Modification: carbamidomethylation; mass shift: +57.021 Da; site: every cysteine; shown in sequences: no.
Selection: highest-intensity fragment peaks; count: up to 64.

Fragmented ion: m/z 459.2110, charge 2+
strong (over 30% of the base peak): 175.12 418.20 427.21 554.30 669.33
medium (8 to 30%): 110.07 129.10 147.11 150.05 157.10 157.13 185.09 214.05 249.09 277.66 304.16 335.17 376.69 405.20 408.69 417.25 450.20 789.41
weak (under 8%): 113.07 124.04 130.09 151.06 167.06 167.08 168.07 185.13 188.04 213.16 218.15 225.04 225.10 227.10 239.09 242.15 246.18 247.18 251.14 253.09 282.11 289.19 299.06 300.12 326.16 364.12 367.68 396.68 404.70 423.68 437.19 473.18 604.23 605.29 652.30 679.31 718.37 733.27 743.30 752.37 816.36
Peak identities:
ion	m/z
y1	175.12
y2	304.16
y3	417.25
y4	554.30
y4^2+	277.66
y5	669.33
y5^2+	335.17
y6	816.36
y6^2+	408.69
b2	249.09
b3	364.12
b6	743.30
y5-17	652.30
y5-18^2+	326.16
y6-64	752.37
y6-64^2+	376.69
b2-64	185.09
b3-64	300.12
b6-64	679.31
p-64^2+	427.21
p-18^2+	450.20
DH-28 internal	225.10
DH internal	253.09
Imm-H	110.07
ID: TM[Oxidation]DHLER (very high, 99%)
Mods: oxidation on M2; Theoretical neutral mass: 916.4073 Da; Intensity explained: 62%; Bond coverage: 6 of 6; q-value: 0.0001; Measured neutral mass: 916.407 Da

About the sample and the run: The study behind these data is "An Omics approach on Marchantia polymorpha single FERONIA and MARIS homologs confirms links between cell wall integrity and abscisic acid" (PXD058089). Material from Marchantia polymorpha was analysed. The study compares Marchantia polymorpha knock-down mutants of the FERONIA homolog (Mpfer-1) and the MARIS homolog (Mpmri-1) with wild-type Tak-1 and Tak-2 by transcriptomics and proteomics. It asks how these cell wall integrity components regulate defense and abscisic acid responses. Digestion protease: trypsin. MS instrument: Q Exactive Plus | fragmentation: HCD.